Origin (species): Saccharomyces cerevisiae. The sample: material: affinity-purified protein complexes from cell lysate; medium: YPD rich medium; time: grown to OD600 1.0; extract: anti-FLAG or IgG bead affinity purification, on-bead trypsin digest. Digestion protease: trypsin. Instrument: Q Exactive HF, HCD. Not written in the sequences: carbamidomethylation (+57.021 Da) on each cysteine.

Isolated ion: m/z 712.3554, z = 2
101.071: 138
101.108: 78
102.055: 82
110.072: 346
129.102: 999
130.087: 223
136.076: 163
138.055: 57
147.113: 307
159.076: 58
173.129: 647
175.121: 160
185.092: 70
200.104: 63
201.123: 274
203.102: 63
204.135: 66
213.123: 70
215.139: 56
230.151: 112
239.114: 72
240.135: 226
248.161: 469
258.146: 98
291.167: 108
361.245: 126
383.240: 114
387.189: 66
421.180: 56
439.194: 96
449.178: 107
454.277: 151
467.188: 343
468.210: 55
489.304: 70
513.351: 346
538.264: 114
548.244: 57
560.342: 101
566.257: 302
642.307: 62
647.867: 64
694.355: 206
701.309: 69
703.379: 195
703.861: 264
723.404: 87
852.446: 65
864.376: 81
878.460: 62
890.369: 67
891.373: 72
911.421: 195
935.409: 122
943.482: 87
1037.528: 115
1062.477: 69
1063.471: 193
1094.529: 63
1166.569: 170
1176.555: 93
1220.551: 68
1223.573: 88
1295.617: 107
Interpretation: KEEGQEYAQITK [99%]
Formula: C61H98N16O23
Calculated mass: 1422.6991 Da
Mass error: -2.0 ppm
Explained intensity: 45%
Bond coverage: 10 of 11
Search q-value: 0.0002
From protein: Eukaryotic translation initiation factor 1A (TIF11, P38912)
Observed mass: 1422.696 Da
Specificity: one end was not made by the enzyme
Fragment matches:
- y1-H2O, 129.102
- y2, 248.161
- y1, 147.113
- b2-H2O, 240.135
- y1-NH3, 130.087
- b9, 1063.471
- y10, 1166.569
- imm Y, 136.076
- imm Q, 101.071
- y3, 361.245
- b8, 935.409
- y9, 1037.528
- a2, 230.151
- y11, 1295.617
- y5, 560.342
- b2, 258.146
- b10, 1176.555
- y6, 723.404
- imm E, 102.055
- b7, 864.376
- a1, 101.108
- y4, 489.304
- b6, 701.309
- b3, 387.189
- y7, 852.446
- b8^2, 468.210